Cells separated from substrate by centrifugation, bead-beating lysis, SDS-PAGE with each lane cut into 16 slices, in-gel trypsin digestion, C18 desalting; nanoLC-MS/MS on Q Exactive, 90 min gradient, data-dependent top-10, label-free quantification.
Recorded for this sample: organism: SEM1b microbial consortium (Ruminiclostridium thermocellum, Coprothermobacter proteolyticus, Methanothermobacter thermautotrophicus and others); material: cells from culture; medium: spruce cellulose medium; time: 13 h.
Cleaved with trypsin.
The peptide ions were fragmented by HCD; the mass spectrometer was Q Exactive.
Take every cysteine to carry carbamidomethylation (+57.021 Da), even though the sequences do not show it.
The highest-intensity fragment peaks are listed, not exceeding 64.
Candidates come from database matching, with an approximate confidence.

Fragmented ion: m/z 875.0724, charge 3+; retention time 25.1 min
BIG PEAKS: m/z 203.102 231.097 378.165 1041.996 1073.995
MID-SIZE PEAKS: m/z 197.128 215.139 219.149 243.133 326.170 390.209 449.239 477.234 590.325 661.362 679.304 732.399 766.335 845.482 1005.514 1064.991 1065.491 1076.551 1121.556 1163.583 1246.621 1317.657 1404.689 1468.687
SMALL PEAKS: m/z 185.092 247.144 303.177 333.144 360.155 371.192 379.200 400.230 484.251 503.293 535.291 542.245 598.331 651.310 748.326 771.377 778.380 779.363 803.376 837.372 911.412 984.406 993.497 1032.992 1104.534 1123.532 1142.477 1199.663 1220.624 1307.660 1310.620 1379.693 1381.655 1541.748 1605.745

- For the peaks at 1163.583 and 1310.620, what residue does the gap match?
  Gap of 147.037 observed, consistent with residue mass 147.035 for methionine (M) with oxidation.

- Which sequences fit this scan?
  TEFVPVESEHSAM(ox)SACLAASLSGAR (prob. 0.99)

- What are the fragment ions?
  y3 = 303.177, y4 = 390.209, y5 = 503.293, y6 = 590.325, y7 = 661.362, y8 = 732.399, y9 = 845.482, y10 = 1005.514, y11 = 1076.551, y12 = 1163.583, y13 = 1310.620, y14 = 1381.655, y15 = 1468.687, y16 = 1605.745, y16++ = 803.376, y18++ = 911.412, y21++ = 1073.995, y22++ = 1123.532, b2 = 231.097, b3 = 378.165, b4 = 477.234, y13-CH4SO = 1246.621, y14-CH4SO = 1317.657, y15-CH4SO = 1404.689, y16-CH4SO = 1541.748, y16-CH4SO++ = 771.377, y21-CH4SO++ = 1041.996, y21-H2O++ = 1064.991, y21-NH3++ = 1065.491, b3-H2O = 360.155, a2 = 203.102, a4 = 449.239, internal VP = 197.128, internal FV-CO = 219.149, internal FV = 247.144, internal PVE = 326.170, internal PVESE = 542.245, internal PVESEH = 679.304

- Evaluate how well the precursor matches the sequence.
  Theoretical m/z = 875.0757, thus error = -3.8 ppm.

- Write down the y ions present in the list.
  y3, y4, y5, y6, y7, y8, y9, y10, y11, y12, y13, y14, y15, y16, y18, y21 and y22.

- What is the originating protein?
  Pyruvate synthase subunit PorA (Pyruvate oxidoreductasealpha chain) (POR) (Pyruvic-ferredoxin oxidoreductase subunit alpha) (COPRO5265_1197, B5Y9Q8, Coprothermobacter proteolyticus), residues 49 to 73.